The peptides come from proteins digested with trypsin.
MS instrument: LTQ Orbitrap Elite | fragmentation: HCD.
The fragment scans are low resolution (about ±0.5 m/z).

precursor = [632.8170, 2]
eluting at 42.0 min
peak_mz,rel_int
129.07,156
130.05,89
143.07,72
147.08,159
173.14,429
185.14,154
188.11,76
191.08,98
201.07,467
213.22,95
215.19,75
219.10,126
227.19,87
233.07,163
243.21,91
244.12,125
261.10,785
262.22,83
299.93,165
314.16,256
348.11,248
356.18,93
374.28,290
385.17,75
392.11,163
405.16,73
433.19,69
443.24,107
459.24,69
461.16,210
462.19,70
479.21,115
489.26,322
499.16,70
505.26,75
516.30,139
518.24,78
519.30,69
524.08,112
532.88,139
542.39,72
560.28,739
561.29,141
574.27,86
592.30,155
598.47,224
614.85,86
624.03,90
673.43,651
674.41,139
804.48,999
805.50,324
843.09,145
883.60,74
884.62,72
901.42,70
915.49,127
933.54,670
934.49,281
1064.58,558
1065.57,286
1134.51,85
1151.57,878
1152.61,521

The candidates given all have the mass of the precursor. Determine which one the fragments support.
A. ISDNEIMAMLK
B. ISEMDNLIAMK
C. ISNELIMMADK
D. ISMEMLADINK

D: ISMEMLADINK. How many b and y ions match? 6 for A, 8 for B, 6 for C and 14 for D.

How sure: firm, 99%
Peak labels:
* 804.48 = y7
* 1151.57 = y10
* 261.10 = y2
* 560.28 = y5
* 933.54 = y8
* 673.43 = y6
* 1064.58 = y9
* 1152.61 = y10 iso1
* 201.07 = b2
* 173.14 = a2
* 805.50 = y7 iso1
* 489.26 = y4
* 374.28 = y3
* 1065.57 = y9 iso1
* 934.49 = y8 iso1
* 314.16 = b3-H2O
* 461.16 = b4
* 147.08 = y1
* 129.07 = y1-H2O
* 592.30 = b5
* 561.29 = y5 iso1
* 532.88 = y9^2
* 674.41 = y6 iso1
* 915.49 = y8-H2O
* 244.12 = y2-NH3
* 443.24 = b4-H2O
* 356.18 = y3-H2O
* 243.21 = y2-H2O
* 624.03 = prec-H2O^2
* 574.27 = b5-H2O
* 1134.51 = y10-NH3
* 542.39 = y5-H2O
* 462.19 = b4 iso1
* 433.19 = a4